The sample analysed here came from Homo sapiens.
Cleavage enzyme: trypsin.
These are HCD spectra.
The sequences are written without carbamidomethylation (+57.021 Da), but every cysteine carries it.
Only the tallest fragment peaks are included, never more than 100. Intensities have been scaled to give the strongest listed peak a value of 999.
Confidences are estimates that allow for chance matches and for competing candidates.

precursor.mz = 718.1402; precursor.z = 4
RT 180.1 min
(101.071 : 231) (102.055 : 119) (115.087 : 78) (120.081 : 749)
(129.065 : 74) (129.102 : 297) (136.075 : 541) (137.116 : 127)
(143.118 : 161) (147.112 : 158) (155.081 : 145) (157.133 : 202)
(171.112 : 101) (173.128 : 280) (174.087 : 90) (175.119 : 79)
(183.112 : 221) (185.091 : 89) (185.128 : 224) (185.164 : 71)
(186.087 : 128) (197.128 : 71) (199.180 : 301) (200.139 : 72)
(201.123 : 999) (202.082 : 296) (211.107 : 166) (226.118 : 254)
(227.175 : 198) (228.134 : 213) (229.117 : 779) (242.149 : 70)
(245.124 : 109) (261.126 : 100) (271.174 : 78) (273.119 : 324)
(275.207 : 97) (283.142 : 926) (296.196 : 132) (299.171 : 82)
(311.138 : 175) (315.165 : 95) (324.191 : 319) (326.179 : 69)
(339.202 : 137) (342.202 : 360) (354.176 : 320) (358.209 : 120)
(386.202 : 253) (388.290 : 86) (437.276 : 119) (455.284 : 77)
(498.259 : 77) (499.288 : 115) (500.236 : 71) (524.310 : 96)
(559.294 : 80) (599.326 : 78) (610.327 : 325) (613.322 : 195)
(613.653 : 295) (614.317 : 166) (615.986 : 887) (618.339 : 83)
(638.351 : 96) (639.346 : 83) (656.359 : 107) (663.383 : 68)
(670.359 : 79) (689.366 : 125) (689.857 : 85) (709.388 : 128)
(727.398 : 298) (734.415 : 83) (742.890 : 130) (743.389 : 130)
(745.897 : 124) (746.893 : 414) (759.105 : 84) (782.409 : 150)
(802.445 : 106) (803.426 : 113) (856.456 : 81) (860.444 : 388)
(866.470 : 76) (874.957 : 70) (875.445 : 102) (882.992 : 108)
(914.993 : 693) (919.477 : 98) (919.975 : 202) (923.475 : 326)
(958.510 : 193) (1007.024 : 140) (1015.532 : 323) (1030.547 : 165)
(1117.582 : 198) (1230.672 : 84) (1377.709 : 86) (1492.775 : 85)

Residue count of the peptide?
It has 28 residues.

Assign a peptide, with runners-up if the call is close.
1. EVILSGGAINSPQLLM(ox)LSGIGNADDLKK [0.99]

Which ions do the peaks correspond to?
m/z 101.071: imm(Q)
m/z 102.055: a1
m/z 129.102: y1-H2O
m/z 147.112: y1
m/z 186.087: internal GGA
m/z 201.123: a2
m/z 202.082: internal SGG
m/z 211.107: b2-H2O
m/z 228.134: internal GIG
m/z 229.117: b2
m/z 242.149: internal GAI
m/z 273.119: internal SGGA
m/z 275.207: y2
m/z 299.171: internal AIN
m/z 315.165: internal INS
m/z 324.191: b3-H2O
m/z 339.202: internal PQL
m/z 342.202: b3
m/z 386.202: internal AINS
m/z 388.290: y3
m/z 437.276: b4-H2O
m/z 455.284: b4
m/z 524.310: b5-H2O
m/z 559.294: y11++
m/z 610.327: y17+++
m/z 618.339: y5
m/z 638.351: b7-H2O
m/z 639.346: y18+++
m/z 656.359: b7
m/z 709.388: b8-H2O
m/z 727.398: b8
m/z 745.897: y14++
m/z 802.445: y15++
m/z 803.426: y7
m/z 860.444: y8
m/z 866.470: y16++
m/z 882.992: y17-CH4SO++
m/z 914.993: y17++
m/z 958.510: y18++
m/z 1007.024: y19-NH3++
m/z 1015.532: y19++
m/z 1030.547: y10
m/z 1117.582: y11
m/z 1230.672: y12
m/z 1377.709: y13

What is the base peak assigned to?
mz=201.123; ion=a2; description=the first 2 residues (EV), charge 1+, minus CO

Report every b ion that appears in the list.
b2, b3, b4, b7 and b8.